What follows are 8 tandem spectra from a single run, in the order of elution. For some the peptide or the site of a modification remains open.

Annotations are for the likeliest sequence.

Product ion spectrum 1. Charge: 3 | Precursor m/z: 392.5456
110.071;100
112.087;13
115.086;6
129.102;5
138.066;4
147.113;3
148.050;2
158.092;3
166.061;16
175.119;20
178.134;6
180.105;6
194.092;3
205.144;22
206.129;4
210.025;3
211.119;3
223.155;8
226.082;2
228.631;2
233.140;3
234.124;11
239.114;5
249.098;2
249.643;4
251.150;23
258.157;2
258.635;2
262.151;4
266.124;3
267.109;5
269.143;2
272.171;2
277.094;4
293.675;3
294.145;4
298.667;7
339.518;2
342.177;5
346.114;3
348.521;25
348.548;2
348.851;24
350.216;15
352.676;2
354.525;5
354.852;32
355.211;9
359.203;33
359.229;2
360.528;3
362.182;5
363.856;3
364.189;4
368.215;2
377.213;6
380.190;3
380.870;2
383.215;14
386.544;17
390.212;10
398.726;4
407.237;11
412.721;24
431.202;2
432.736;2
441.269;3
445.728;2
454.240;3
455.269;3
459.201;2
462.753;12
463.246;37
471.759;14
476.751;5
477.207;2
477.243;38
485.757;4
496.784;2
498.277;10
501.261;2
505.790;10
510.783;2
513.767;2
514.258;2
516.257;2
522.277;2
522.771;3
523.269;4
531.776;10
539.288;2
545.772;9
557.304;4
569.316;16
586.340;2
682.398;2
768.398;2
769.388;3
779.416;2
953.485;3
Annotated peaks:
175.119: y(1)
262.151: y(2)
359.203: y(3)
180.105: y(3)++
258.157: y(4)++
586.340: y(5)
293.675: y(5)++
350.216: y(6)++
398.726: y(7)++
463.246: y(8)++
531.776: y(9)++
354.852: y(9)+++
251.150: b(2)
380.190: b(3)
477.207: b(4)
501.261: b(9)++
158.092: y(1)-NH3
342.177: y(3)-NH3
498.277: y(4)-NH3
249.643: y(4)-NH3++
569.316: y(5)-NH3
682.398: y(6)-NH3
779.416: y(7)-NH3
390.212: y(7)-NH3++
454.240: y(8)-H2O++
522.771: y(9)-H2O++
233.140: b(2)-H2O
362.182: b(3)-H2O
459.201: b(4)-H2O
223.155: a(2)
386.544: parent-H2O+++
239.114: internal-HE-CO
249.098: internal-HE-H2O
267.109: internal-HE
110.071: immonium H
112.087: immonium R-NH3
523.269: y(9)-H2O++ isotope
Peptide call: LHEN[Ammonia-loss]IARPSR
Match confidence: 0.75
Observed mass: 1174.615 Da

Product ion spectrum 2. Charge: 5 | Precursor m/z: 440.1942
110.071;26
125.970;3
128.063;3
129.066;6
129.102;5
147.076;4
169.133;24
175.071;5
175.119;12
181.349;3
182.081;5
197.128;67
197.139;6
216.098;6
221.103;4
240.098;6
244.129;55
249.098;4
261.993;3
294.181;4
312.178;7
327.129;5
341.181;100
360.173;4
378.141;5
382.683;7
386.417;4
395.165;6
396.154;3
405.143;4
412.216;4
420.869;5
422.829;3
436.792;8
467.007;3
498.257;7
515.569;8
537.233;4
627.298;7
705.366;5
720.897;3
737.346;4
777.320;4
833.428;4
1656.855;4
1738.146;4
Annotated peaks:
175.119: y(1)
312.178: y(2)
498.257: y(3)
627.298: y(4)
382.683: y(5)++
515.569: y(11)+++
395.165: b(3)
327.129: b(5)++
249.098: b(2)-NH3
378.141: b(3)-NH3
777.320: b(12)-NH3++
436.792: parent-NH3^5
396.154: internal-EEH
110.071: immonium H
Peptide call: HQEEEHEQKEEHEWHR
Match confidence: 0.90
Modifications: none; Formula: C92H129N31O33; Observed mass: 2195.935 Da; Residues the ladder does not order: H1-E3, H6-E11

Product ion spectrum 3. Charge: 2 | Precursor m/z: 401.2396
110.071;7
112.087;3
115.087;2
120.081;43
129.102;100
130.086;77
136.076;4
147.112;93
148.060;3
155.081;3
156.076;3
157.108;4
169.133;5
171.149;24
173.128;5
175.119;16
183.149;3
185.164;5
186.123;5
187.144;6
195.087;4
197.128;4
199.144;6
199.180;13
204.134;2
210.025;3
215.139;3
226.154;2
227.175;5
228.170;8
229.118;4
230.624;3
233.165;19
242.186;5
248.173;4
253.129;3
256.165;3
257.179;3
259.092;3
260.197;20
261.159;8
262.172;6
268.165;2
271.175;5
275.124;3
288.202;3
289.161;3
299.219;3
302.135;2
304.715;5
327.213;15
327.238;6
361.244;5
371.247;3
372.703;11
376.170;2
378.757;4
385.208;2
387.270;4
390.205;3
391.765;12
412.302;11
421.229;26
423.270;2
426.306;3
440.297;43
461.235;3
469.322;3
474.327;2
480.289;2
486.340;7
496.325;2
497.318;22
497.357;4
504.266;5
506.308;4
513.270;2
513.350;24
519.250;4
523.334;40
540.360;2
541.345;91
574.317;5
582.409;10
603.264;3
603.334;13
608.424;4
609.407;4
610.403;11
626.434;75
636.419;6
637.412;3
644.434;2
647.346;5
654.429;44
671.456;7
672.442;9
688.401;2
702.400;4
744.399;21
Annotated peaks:
148.060: y(1)
376.170: y(3)
504.266: y(4)
603.334: y(5)
702.400: y(6)
199.144: b(2)
426.306: b(4)
259.092: y(2)-H2O
171.149: a(2)
Peptide call: VVVKVEE
Match confidence: 0.70
Observed mass: 800.465 Da

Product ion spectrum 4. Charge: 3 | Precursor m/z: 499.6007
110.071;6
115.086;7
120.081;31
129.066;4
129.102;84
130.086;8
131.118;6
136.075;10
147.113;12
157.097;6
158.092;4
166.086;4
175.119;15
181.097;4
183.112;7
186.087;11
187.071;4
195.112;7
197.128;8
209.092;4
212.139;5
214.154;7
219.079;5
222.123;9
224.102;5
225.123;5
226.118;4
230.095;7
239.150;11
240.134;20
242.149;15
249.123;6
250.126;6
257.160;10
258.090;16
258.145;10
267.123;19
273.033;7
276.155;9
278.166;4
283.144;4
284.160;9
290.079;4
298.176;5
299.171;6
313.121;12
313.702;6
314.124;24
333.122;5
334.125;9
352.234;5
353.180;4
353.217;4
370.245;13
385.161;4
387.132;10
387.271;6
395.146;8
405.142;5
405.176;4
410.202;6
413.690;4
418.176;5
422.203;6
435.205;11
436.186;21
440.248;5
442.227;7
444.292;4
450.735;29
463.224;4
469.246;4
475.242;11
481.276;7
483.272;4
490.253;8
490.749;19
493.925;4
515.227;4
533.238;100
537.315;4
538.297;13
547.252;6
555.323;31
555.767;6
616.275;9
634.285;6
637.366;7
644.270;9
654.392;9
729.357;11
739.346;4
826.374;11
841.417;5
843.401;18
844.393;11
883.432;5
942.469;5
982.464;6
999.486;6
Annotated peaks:
147.113: y(1)
276.155: y(2)
436.186: y(3)
533.238: y(4)
267.123: y(4)++
616.275: y(5)
729.357: y(6)
843.401: y(7)
422.203: y(7)++
942.469: y(8)
999.486: y(9)
257.160: b(2)
370.245: b(3)
555.323: b(5)
278.166: b(5)++
654.392: b(6)
129.102: y(1)-H2O
130.086: y(1)-NH3
258.145: y(2)-H2O
418.176: y(3)-H2O
515.227: y(4)-H2O
826.374: y(7)-NH3
413.690: y(7)-NH3++
463.224: y(8)-NH3++
982.464: y(9)-NH3
555.767: y(10)-NH3++
239.150: b(2)-H2O
240.134: b(2)-NH3
120.081: b(2)-H2O++
352.234: b(3)-H2O
353.217: b(3)-NH3
481.276: b(4)-NH3
537.315: b(5)-H2O
538.297: b(5)-NH3
637.366: b(6)-NH3
493.925: parent-NH3+++
157.097: internal-GV
158.092: internal-QG-CO
181.097: internal-T[Dehydrated]P
186.087: internal-QG
197.128: internal-LT[Dehydrated]
214.154: internal-QL-CO
230.095: internal-PC[Carbamidomethyl]-CO
242.149: internal-QL
258.090: internal-PC[Carbamidomethyl]
290.079: internal-C[Carbamidomethyl]E
299.171: internal-LQG
387.132: internal-PC[Carbamidomethyl]E
Peptide call: KQLQGVNLT[Dehydrated]PC[Carbamidomethyl]EK
Match confidence: 0.80
Observed mass: 1495.780 Da

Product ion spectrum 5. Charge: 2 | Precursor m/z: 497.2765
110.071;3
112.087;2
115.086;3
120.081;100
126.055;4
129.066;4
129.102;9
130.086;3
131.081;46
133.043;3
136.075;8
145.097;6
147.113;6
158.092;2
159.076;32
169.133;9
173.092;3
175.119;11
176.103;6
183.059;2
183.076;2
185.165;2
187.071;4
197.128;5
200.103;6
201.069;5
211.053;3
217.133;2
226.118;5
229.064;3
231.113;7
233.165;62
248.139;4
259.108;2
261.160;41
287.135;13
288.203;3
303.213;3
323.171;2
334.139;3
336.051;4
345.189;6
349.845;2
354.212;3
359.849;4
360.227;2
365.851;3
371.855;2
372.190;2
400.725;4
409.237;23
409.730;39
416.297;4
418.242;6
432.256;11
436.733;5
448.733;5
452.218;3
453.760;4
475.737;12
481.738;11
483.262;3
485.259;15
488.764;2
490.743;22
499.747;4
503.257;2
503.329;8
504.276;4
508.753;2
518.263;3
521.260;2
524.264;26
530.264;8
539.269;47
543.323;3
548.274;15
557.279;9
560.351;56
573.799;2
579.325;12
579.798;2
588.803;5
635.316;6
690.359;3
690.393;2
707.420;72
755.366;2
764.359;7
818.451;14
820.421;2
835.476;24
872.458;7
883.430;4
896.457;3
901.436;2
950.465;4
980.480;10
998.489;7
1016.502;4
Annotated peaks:
147.113: y(1)
303.213: y(2)
416.297: y(3)
503.329: y(4)
560.351: y(5)
707.420: y(6)
354.212: y(6)++
835.476: y(7)
418.242: y(7)++
453.760: y(8)++
159.076: b(2)
287.135: b(3)
129.102: y(1)-H2O
130.086: y(1)-NH3
543.323: y(5)-NH3
690.393: y(6)-NH3
818.451: y(7)-NH3
409.237: y(7)-H2O++
409.730: y(7)-NH3++
131.081: a(2)
488.764: parent-NH3++
200.103: internal-AQ
112.087: immonium R-NH3
120.081: immonium F
Peptide call: SAQFGSLRK
Match confidence: 0.99
Modifications: none; Formula: C43H72N14O13; Observed mass: 992.538 Da; Residues the ladder does not order: none

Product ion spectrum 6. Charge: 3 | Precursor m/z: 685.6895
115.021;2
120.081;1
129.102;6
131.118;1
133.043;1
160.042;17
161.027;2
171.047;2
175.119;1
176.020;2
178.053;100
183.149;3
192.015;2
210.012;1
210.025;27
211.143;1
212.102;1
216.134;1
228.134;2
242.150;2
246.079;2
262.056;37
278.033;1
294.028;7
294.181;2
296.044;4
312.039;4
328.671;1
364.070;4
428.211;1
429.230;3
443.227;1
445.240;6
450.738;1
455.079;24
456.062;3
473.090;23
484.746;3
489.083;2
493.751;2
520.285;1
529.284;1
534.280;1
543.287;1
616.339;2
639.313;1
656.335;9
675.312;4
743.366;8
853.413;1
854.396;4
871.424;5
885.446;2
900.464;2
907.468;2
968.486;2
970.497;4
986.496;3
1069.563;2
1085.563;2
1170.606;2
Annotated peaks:
445.240: y(4)
656.335: y(6)
328.671: y(6)++
743.366: y(7)
871.424: y(8)
970.497: y(9)
1069.563: y(10)
1170.606: y(11)
675.312: b(6)
885.446: b(8)
443.227: b(8)++
986.496: b(9)
493.751: b(9)++
1085.563: b(10)
543.287: b(10)++
129.102: y(1)-H2O
216.134: y(2)-H2O
428.211: y(4)-NH3
639.313: y(6)-NH3
853.413: y(8)-H2O
854.396: y(8)-NH3
968.486: b(9)-H2O
484.746: b(9)-H2O++
534.280: b(10)-H2O++
133.043: immonium C(cam)
Peptide call: LGKDTC[Carbamidomethyl]PITVVQSPNPNSK
Match confidence: 0.90
Modifications: carbamidomethylation on C6; Formula: C87H147N25O30S; Observed mass: 2054.047 Da; Residues the ladder does not order: L1-C6, P7-I8, P14-N15, P16-K19

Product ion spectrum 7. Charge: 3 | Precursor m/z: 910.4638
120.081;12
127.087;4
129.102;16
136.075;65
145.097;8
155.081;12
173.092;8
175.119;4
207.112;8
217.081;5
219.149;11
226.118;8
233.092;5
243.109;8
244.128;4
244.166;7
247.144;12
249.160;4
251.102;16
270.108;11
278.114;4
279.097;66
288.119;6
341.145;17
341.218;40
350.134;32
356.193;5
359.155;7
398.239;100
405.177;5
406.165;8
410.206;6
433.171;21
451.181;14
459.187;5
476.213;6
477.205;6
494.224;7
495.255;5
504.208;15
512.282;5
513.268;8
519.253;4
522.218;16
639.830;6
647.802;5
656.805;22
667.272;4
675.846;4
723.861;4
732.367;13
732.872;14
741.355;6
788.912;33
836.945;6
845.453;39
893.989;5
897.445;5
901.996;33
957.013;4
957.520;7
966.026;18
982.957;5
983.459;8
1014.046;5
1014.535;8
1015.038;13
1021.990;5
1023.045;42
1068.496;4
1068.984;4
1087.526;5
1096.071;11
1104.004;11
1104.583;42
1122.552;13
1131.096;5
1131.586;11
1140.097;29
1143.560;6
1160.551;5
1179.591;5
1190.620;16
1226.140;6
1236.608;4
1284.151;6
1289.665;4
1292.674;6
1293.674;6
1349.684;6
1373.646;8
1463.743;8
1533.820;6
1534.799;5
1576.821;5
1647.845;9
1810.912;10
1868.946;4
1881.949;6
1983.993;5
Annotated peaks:
244.166: y(2)
341.218: y(3)
398.239: y(4)
513.268: y(5)
741.355: y(7)
897.445: y(9)
1122.552: y(11)
639.830: y(12)++
1349.684: y(13)
1463.743: y(14)
732.367: y(14)++
1576.821: y(15)
788.912: y(15)++
845.453: y(16)++
901.996: y(17)++
966.026: y(18)++
1023.045: y(19)++
1104.583: y(20)++
1140.097: y(21)++
1190.620: y(22)++
1226.140: y(23)++
279.097: b(2)
350.134: b(3)
451.181: b(4)
522.218: b(5)
129.102: y(1)-H2O
723.861: y(14)-NH3++
836.945: y(16)-NH3++
957.520: y(18)-NH3++
1014.535: y(19)-NH3++
1096.071: y(20)-NH3++
1131.586: y(21)-NH3++
433.171: b(4)-H2O
504.208: b(5)-H2O
667.272: b(6)-H2O
251.102: a(2)
494.224: a(5)
127.087: internal-GP-CO
145.097: internal-AT-CO
155.081: internal-GP
173.092: internal-AT
226.118: internal-PQ
243.109: internal-NQ
244.128: internal-ATA
270.108: internal-N[Deamidated]GP
278.114: internal-YN
288.119: internal-DAT
356.193: internal-NQI
359.155: internal-DATA
477.205: internal-AYNQ
519.253: internal-YNQI
136.075: immonium Y
732.872: y(14)++ isotope
1015.038: y(19)-NH3++ isotope
Peptide call: YDATAYNQIILNARPQGVNNN[Deamidated]GPPK
Match confidence: 0.55
Also possible: YDATAYNQIILNARPQGVNN[Deamidated]NGPPK (0.15); YDATAYNQIILNARPQGVN[Deamidated]NNGPPK (0.15)
The doubt is over which residue is modified.
Observed mass: 2728.370 Da

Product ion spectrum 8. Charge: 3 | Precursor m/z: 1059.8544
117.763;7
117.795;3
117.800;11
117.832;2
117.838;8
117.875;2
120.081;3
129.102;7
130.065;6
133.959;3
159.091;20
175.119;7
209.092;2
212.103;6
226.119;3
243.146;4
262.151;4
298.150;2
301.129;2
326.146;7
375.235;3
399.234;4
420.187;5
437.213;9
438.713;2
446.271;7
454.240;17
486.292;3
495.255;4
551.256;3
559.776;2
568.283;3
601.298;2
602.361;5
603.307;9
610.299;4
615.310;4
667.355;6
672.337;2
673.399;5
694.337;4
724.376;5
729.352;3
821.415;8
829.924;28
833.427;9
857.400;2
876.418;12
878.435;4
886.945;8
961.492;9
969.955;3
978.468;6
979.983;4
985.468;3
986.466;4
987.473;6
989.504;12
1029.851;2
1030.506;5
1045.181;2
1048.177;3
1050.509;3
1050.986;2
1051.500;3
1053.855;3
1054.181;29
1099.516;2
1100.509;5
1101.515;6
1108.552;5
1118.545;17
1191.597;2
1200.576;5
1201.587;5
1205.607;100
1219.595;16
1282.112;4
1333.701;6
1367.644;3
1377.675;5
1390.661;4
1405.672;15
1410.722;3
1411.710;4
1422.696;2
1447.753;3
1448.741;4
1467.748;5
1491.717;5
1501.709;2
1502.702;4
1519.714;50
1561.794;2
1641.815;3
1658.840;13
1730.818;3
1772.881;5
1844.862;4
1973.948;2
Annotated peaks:
175.119: y(1)
262.151: y(2)
375.235: y(3)
446.271: y(4)
602.361: y(6)
673.399: y(7)
833.427: y(8)
961.492: y(9)
1108.552: y(10)
1205.607: y(11)
603.307: y(11)++
1333.701: y(12)
667.355: y(12)++
1447.753: y(13)
724.376: y(13)++
1561.794: y(14)
1658.840: y(15)
829.924: y(15)++
1772.881: y(16)
886.945: y(16)++
979.983: y(17)++
1030.506: y(18)++
399.234: b(3)
615.310: b(5)
729.352: b(7)
876.418: b(8)
438.713: b(8)++
989.504: b(9)
495.255: b(9)++
1118.545: b(10)
559.776: b(10)++
1219.595: b(11)
610.299: b(11)++
1405.672: b(12)
1519.714: b(13)
1730.818: b(15)
1844.862: b(16)
1641.815: y(15)-NH3
821.415: y(15)-NH3++
878.435: y(16)-NH3++
1101.515: b(10)-NH3
1201.587: b(11)-H2O
601.298: b(11)-H2O++
694.337: b(12)-H2O++
1501.709: b(13)-H2O
857.400: b(15)-NH3++
978.468: b(17)-NH3++
1191.597: a(11)
1377.675: a(12)
1491.717: a(13)
1053.855: parent-H2O+++
1054.181: parent-NH3+++
212.103: internal-NP
243.146: internal-NK
301.129: internal-WN
326.146: internal-NPN
454.240: internal-PNNK
120.081: immonium F
159.091: immonium W
Peptide call: RIESEGGFIETWNPNNKPFQC[Carbamidomethyl]AGVALSR
Match confidence: 0.99
Modifications: carbamidomethylation on C21; Formula: C139H213N41O43S; Observed mass: 3176.541 Da; Residues the ladder does not order: R1-E3, S4-E5, G23-V24

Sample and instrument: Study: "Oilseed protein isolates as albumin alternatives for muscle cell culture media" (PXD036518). Alkaline extraction (pH 12.5), acid precipitation (pH 4.5), resolubilization at pH 7.2, 3 kDa ultrafiltration; DTT/IAA, S-trap trypsin digestion; nanoLC C18 100-min gradient, Orbitrap Exploris 480 DDA. Sample details: organism: Glycine max; material: soybean protein isolate; extract: alkaline extraction, acid precipitation, soluble at pH 7.2, ultrafiltration 3 kDa. Digest: trypsin. Instrument: Orbitrap Exploris 480 (fragmentation by HCD).